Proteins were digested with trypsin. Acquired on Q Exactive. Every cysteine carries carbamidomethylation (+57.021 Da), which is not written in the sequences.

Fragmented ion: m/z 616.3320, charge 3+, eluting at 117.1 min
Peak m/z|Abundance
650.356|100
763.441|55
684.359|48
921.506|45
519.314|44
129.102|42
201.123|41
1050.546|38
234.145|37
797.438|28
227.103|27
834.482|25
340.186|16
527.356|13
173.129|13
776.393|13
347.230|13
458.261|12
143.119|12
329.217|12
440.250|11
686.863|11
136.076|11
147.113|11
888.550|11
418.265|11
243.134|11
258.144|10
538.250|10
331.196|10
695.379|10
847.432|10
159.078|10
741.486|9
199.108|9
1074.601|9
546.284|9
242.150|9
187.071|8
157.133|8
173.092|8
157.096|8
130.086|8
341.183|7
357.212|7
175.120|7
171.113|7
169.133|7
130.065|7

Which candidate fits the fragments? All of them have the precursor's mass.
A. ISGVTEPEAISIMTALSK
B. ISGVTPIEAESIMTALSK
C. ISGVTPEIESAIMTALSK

The peptide is ISGVTPEIESAIMTALSK (C).

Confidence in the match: 99%
Assigned peaks: y1-H2O at 129.102 | y1-NH3 at 130.086 | y1 at 147.113 | int(GV) at 157.096 | int(SA) at 159.078 | int(TP-CO) at 171.113 | int(TA) at 173.092 | a2 at 173.129 | int(TP) at 199.108 | b2 at 201.123 | int(PE) at 227.103 | y2 at 234.145 | int(EI) at 243.134 | b3 at 258.144 | y3-H2O at 329.217 | int(PEI) at 340.186 | y3 at 347.230 | b4 at 357.212 | y4 at 418.265 | b5-H2O at 440.250 | b5 at 458.261 | y5 at 519.314 | y6 at 650.356 | b7 at 684.359 | y13-NH3 2+ at 686.863 | y13 2+ at 695.379 | y7 at 763.441 | b8 at 797.438 | y8 at 834.482 | y9 at 921.506 | y10 at 1050.546